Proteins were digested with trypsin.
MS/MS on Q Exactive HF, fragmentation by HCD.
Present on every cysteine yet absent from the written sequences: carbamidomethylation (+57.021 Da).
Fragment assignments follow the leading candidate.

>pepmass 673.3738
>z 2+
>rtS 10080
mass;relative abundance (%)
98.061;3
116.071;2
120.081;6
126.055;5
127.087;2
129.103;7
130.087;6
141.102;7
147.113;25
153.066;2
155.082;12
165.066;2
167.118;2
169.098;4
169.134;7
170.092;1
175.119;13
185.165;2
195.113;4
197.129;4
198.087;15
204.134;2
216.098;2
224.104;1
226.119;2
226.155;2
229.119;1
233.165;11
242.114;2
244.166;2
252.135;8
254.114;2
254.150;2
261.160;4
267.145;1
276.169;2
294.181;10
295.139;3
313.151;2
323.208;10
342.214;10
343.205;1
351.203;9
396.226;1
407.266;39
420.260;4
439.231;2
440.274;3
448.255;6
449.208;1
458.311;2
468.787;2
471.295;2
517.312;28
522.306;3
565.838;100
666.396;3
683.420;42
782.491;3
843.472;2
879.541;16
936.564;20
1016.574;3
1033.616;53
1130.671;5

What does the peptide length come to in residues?
The peptide is 14 residues long.

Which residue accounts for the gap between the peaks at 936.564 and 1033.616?
The distance between the peaks is 97.052, which fits the residue mass of proline (P), 97.053.

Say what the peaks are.
y1 at 175.119, y4 at 458.311, y6 at 683.420, y7 at 782.491, y8 at 879.541, y8^2 at 440.274, y9 at 936.564, y9^2 at 468.787, y10 at 1033.616, y10^2 at 517.312, y11 at 1130.671, y11^2 at 565.838, b3 at 216.098, b4 at 313.151, y6-NH3 at 666.396, b3-H2O at 198.087, b4-H2O at 295.139, int. PG-CO at 127.087, int. AP-CO at 141.102, int. PG at 155.082, int. PP-CO at 167.118, int. AP at 169.098, int. PV-CO at 169.134, int. PP at 195.113, int. PV at 197.129, int. PQ at 226.119, int. PPG at 252.135, int. GPV at 254.150, int. PVP at 294.181, int. PGPV at 351.203, int. PQGL at 396.226, int. PPGPV at 448.255

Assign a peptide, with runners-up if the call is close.
GSAPPGPVPQGLIR
Certainty: probable

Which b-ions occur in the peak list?
b3 and b4.

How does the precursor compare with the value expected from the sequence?
That is an error of -13.6 ppm, since the calculated m/z is 673.3830.